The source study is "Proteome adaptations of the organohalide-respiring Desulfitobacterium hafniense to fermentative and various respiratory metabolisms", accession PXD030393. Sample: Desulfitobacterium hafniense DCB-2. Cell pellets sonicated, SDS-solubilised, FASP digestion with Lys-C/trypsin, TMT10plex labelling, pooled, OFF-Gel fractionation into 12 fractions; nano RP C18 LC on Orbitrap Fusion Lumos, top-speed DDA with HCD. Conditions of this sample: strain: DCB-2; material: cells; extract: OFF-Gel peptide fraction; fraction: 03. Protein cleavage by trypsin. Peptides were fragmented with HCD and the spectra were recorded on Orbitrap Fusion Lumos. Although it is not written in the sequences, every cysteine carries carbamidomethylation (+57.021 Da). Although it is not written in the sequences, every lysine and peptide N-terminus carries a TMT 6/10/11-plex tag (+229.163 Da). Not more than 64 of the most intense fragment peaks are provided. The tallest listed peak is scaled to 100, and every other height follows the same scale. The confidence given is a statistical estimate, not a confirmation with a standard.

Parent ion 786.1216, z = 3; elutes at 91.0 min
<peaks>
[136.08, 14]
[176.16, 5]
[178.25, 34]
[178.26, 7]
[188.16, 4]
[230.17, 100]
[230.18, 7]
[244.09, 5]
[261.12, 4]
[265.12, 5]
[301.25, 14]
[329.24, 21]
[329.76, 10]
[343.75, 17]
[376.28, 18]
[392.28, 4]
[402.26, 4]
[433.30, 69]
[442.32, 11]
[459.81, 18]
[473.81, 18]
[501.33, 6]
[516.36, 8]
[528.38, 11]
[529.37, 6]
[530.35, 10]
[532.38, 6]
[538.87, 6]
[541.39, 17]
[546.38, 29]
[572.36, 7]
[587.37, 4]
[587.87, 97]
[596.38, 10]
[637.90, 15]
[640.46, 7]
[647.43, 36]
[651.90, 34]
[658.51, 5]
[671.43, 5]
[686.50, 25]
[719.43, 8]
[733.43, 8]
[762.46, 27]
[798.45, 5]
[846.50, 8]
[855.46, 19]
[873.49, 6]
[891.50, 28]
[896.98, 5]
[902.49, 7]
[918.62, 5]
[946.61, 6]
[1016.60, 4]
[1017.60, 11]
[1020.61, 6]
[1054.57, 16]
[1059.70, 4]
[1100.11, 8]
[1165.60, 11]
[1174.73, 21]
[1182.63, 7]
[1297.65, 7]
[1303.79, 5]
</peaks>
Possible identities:
  VKPYLDQYEDTLGK (99%)
Modifications: only the fixed ones | Calculated monoisotopic mass: 2355.3294 Da | Precursor mass error: +5.7 ppm | Intensity explained: 73% | Bond coverage: 13 of 13 | Organism: Desulfitobacterium hafniense | Precursor neutral mass: 2355.343 Da
Interpreted peaks:
<peaks>
[136.08, 14] <immonium Y>
[176.16, 5] <?>
[178.25, 34] <?>
[178.26, 7] <?>
[188.16, 4] <?>
[230.17, 100] <whole tag>
[230.18, 7] <?>
[244.09, 5] <int DQ>
[261.12, 4] <int PY>
[265.12, 5] <?>
[301.25, 14] <a1+>
[329.24, 21] <b1+>
[329.76, 10] <?>
[343.75, 17] <b2++>
[376.28, 18] <y1+>
[392.28, 4] <b3++>
[402.26, 4] <?>
[433.30, 69] <y2+>
[442.32, 11] <?>
[459.81, 18] <?>
[473.81, 18] <b4++>
[501.33, 6] <?>
[516.36, 8] <?>
[528.38, 11] <y3-H2O+>
[529.37, 6] <?>
[530.35, 10] <b5++>
[532.38, 6] <?>
[538.87, 6] <?>
[541.39, 17] <?>
[546.38, 29] <y3+>
[572.36, 7] <?>
[587.37, 4] <?>
[587.87, 97] <b6++>
[596.38, 10] <?>
[637.90, 15] <?>
[640.46, 7] <?>
[647.43, 36] <y4+>
[651.90, 34] <b7++>
[658.51, 5] <a2+>
[671.43, 5] <?>
[686.50, 25] <b2+>
[719.43, 8] <?>
[733.43, 8] <b8++>
[762.46, 27] <y5+>
[798.45, 5] <?>
[846.50, 8] <?>
[855.46, 19] <b10++>
[873.49, 6] <y6-H2O+>
[891.50, 28] <y6+>
[896.98, 5] <b11-H2O++>
[902.49, 7] <?>
[918.62, 5] <a4+>
[946.61, 6] <b4+>
[1016.60, 4] <?>
[1017.60, 11] <?>
[1020.61, 6] <?>
[1054.57, 16] <y7+>
[1059.70, 4] <b5+>
[1100.11, 8] <?>
[1165.60, 11] <y8-NH3+>
[1174.73, 21] <b6+>
[1182.63, 7] <y8+>
[1297.65, 7] <y9+>
[1303.79, 5] <?>
</peaks>